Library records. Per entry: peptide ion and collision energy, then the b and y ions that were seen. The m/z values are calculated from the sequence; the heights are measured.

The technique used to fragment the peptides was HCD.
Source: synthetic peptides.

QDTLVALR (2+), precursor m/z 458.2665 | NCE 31
BEGIN PEAKS
(787.467,214) y7
(741.414,28) b7
(672.440,430) y6
(571.393,297) y5
(359.240,999) y3
(345.140,67) b3
(336.724,19) y6(2+)
(288.203,349) y2
(286.200,121) y5(2+)
(244.093,159) b2
(175.119,681) y1
END PEAKS

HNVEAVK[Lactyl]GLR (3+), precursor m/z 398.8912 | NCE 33
BEGIN PEAKS
(650.326,766) b6
(551.257,59) b5
(545.341,999) y4
(480.220,130) b4
(351.178,182) b3
(288.203,70) y2
(273.174,67) y4(2+)
(252.109,933) b2
(175.119,937) y1
END PEAKS

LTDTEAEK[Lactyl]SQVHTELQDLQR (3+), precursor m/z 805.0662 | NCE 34
BEGIN PEAKS
(1453.739,240) y12
(1366.707,90) y11
(1238.649,301) y10
(1150.554,64) y19(2+)
(1139.580,999) y9
(1100.030,255) y18(2+)
(1042.516,245) y17(2+)
(1002.521,633) y8
(991.993,191) y16(2+)
(927.471,521) y15(2+)
(901.474,286) y7
(891.953,278) y14(2+)
(827.431,298) y13(2+)
(772.431,226) y6
(727.373,254) y12(2+)
(659.347,155) y5
(570.294,115) y9(2+)
(531.289,151) y4
(416.262,449) y3
(330.166,111) b3
(303.178,98) y2
(215.139,332) b2
(175.119,453) y1
END PEAKS

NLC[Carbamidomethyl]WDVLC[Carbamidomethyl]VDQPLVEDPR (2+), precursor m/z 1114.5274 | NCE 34
BEGIN PEAKS
(1654.811,16) y14
(1539.784,12) y13
(1440.715,46) y12
(1327.631,64) y11
(1167.600,32) y10
(1068.532,34) y9
(953.505,44) y8
(825.446,61) y7
(689.271,18) b5
(516.241,11) y4
(388.165,103) b3
(387.199,12) y3
(272.172,999) y2
(228.134,57) b2
(175.119,130) y1
END PEAKS

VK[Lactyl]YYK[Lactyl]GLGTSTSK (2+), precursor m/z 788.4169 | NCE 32
BEGIN PEAKS
(1476.758,6) y12
(1276.642,725) y11
(1241.641,7) b10
(1113.579,320) y10
(996.540,14) b7
(950.515,260) y9
(826.435,64) b5
(750.399,520) y8
(738.883,83) y12(2+)
(715.364,8) b12(2+)
(693.378,27) y7
(626.318,88) b4
(580.294,213) y6
(557.293,59) y10(2+)
(523.272,73) y5
(475.761,42) y9(2+)
(463.255,354) b3
(442.232,82) b6(2+)
(422.225,114) y4
(335.193,57) y3
(300.192,999) b2
(234.145,42) y2
(147.113,324) y1
END PEAKS

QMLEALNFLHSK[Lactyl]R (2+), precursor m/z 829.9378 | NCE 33
BEGIN PEAKS
(1399.769,707) y11
(1286.685,740) y10
(1157.643,729) y9
(1086.605,649) y8
(973.521,999) y7
(859.478,462) y6
(712.410,409) y5
(700.388,109) y11(2+)
(643.846,63) y10(2+)
(599.326,578) y4
(579.325,92) y9(2+)
(573.270,70) b5
(543.806,63) y8(2+)
(502.233,57) b4
(487.264,37) y7(2+)
(462.267,438) y3
(375.235,131) y2
(373.190,227) b3
(260.106,326) b2
(175.119,352) y1
END PEAKS

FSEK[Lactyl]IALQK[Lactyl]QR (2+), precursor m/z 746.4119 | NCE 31
BEGIN PEAKS
(1344.748,10) y10
(1257.716,110) y9
(1189.646,19) b9
(1128.674,117) y8
(989.530,46) b8
(928.557,477) y7
(815.473,999) y6
(748.388,25) b6
(744.436,167) y5
(659.356,8) b10(2+)
(631.352,423) y4
(564.266,111) b4
(503.294,214) y3
(303.178,218) y2
(235.108,92) b2
(175.119,388) y1
END PEAKS

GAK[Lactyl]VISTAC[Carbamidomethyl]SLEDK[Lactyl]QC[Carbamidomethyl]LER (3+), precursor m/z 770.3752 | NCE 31
BEGIN PEAKS
(1881.868,18) y15
(1349.637,11) y10
(1289.641,17) b12
(1091.030,34) y17(2+)
(1020.478,34) y7
(905.451,63) y6
(800.451,104) b8
(729.414,61) b7
(631.806,8) y9(2+)
(628.366,56) b6
(541.334,185) b5
(480.745,71) b9(2+)
(428.250,298) b4
(417.246,128) y3
(400.729,45) b8(2+)
(329.182,999) b3
(304.162,417) y2
(209.126,36) y3(2+)
(175.119,644) y1
(129.066,81) b2
END PEAKS

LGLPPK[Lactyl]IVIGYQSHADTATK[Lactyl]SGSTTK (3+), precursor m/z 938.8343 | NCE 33
BEGIN PEAKS
(1811.841,256) y17
(1463.697,359) y14
(1376.665,276) y13
(1266.153,719) y23(2+)
(1239.606,999) y12
(1217.627,478) y22(2+)
(1168.569,703) y11
(1069.042,340) y20(2+)
(1053.542,473) y10
(1012.500,485) y19(2+)
(962.966,200) y18(2+)
(952.495,365) y9
(906.424,218) y17(2+)
(881.457,520) y8
(780.410,323) y7
(688.836,239) y13(2+)
(580.294,489) y6
(493.262,362) y5
(436.240,177) y4
(381.250,289) b4
(284.197,307) b3
(248.160,352) y2
(171.113,253) b2
(147.113,453) y1
END PEAKS

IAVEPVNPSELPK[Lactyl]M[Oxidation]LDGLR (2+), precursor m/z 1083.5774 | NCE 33
BEGIN PEAKS
(1882.958,14) y16
(1753.915,215) y15
(1656.863,47) y14
(1557.794,223) y13
(1443.751,999) y12
(1346.698,143) y11
(1259.666,129) y10
(1149.615,13) b11
(1130.624,289) y9
(1036.531,24) b10
(1017.540,920) y8
(920.487,41) y7
(877.461,81) y15(2+)
(779.401,52) y13(2+)
(723.404,105) b7
(722.379,126) y12(2+)
(720.371,85) y6
(609.361,70) b6
(573.336,88) y5
(565.816,17) y9(2+)
(510.292,88) b5
(460.251,79) y4
(413.239,208) b4
(345.224,790) y3
(288.203,17) y2
(284.197,362) b3
(185.128,579) b2
(175.119,147) y1
END PEAKS